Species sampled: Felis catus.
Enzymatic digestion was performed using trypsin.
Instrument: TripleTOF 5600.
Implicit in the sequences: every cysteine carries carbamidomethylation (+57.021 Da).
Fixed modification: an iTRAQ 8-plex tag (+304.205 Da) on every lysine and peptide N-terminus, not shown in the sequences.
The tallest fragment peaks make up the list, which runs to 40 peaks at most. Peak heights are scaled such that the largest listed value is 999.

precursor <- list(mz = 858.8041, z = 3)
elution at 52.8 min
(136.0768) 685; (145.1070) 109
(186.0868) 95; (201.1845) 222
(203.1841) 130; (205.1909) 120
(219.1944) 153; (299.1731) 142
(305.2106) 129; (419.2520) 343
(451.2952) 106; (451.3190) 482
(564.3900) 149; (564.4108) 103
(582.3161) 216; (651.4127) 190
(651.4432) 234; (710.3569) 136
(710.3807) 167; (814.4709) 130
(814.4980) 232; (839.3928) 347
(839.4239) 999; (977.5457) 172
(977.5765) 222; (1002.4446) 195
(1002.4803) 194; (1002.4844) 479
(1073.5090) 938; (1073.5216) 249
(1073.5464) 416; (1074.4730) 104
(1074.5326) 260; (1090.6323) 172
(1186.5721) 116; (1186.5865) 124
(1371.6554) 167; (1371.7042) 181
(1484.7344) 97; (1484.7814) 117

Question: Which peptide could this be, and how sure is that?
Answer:
1. NYQEYALANIIYYSLK (0.99)

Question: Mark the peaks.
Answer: 451.3190: y1, 564.4108: y2, 651.4432: y3, 814.4980: y4, 977.5457: y5, 1090.6323: y6, 419.2520: b1, 582.3161: b2, 710.3807: b3, 839.4239: b4, 1002.4844: b5, 1073.5216: b6, 1186.5865: b7, 1371.7042: b9, 1484.7814: b10, 186.0868: internal AN, 299.1731: internal LAN, 136.0768: Imm-Y, 305.2106: cleaved tag, 1074.5326: b6 M+1

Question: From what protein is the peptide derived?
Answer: ATP synthase subunit gamma (ATP5F1C, A0ABI7YGW2), residues 228 to 243.

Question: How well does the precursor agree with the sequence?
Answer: The calculated value is m/z 858.8070, and the resulting error is -3.3 ppm.

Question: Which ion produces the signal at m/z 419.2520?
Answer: The ion at m/z 419.2520 is b1, corresponding to the first residue (N), charge 1+.